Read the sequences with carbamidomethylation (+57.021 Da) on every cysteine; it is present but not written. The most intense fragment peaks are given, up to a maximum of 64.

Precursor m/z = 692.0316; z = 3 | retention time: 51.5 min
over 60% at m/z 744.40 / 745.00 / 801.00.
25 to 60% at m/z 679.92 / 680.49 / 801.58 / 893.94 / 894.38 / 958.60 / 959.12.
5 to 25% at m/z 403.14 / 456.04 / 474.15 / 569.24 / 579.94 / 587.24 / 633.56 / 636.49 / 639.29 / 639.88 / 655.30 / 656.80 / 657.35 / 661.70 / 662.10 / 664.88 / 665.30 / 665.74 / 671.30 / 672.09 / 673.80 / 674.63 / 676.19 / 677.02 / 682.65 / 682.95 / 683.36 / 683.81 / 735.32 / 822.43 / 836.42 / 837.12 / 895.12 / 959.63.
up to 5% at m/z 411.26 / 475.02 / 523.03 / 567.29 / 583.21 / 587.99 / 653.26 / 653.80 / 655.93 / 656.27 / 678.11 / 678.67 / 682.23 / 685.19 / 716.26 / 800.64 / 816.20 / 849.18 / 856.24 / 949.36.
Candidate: SAEDAIESLNGTVIGKNTVR [0.99]
Mods: none; Elemental formula: C86H148N26O33; Calculated monoisotopic mass: 2073.0702 Da; Error: +1.3 ppm; Matched intensity: 45%; Observed mass: 2073.073 Da; Residues whose order the peaks leave open: S1-A2, N10-R20
Fragment annotation:
y14 2+	744.40
y15 2+	801.00
y13 2+	679.92
y18 2+	958.60
y17 2+	894.38
y11 2+	579.94
b6	587.24
b5	474.15
y12 2+	636.49
y16 2+	836.42
b4	403.14
b6-H2O	569.24
b7	716.26
b5 iso1	475.02

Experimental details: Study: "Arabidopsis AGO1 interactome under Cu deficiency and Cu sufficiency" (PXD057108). The sample was obtained from Arabidopsis thaliana. Experimental condition: strain: Col-0; material: seedlings; time: 12 days growth; extract: Strep-Tactin affinity purification of TST-AGO1 complexes. The peptides come from proteins digested with trypsin. The instrument was Orbitrap Fusion, and the fragmentation method was CID. The fragment scans are low resolution (about ±0.5 m/z).